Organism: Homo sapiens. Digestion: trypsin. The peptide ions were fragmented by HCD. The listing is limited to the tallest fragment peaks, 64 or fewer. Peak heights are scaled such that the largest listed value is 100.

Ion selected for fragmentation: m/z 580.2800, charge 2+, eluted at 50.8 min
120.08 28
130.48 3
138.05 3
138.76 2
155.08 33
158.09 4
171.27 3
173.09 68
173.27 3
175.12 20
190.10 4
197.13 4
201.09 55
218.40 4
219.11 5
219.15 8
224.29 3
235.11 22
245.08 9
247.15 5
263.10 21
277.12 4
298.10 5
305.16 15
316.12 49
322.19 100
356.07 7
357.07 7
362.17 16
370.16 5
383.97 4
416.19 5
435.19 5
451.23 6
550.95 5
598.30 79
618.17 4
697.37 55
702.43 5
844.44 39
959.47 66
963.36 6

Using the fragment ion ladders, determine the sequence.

Charge 2+ and m/z 580.2800 put the neutral mass of the precursor at 1158.545 Da.

y series, read from the C-terminus, starting from water plus a proton (19.018):
y1 175.12: +156.10 = R
y2 322.19: +147.07 = F
y3 451.23: +129.04 = E
y4 598.30: +147.07 = F
y5 697.37: +99.07 = V
y6 844.44: +147.07 = F
y7 959.47: +115.03 = D
Interval from the last y ion to the full peptide (MH+): 200.08 = a gap that may be A + E (this step gives no order)

We read the b series from the N-terminus, starting from a proton (1.007):
b2 201.09: +200.08 = a gap that may be A + E (this step gives no order)
b3 316.12: +115.03 = D

That gives [200.08 Da]DFVFEFR; these steps do not settle the rest.

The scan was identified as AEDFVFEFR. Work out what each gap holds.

200.08: AE, 200.080 by calculation
Whole peptide: calculated 1158.535 Da, measured 1158.545.

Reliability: 0.90
Explained peaks: 120.08 [imm(F)], 158.09 [y1-17], 173.09 [a2], 175.12 [y1], 201.09 [b2], 219.15 [internal FV-28], 235.11 [internal DF-28], 245.08 [internal ED], 247.15 [internal FV], 263.10 [internal DF], 277.12 [internal FE], 298.10 [b3-18], 305.16 [y2-17], 316.12 [b3], 322.19 [y2], 362.17 [internal DFV], 451.23 [y3], 598.30 [y4], 697.37 [y5], 844.44 [y6], 959.47 [y7]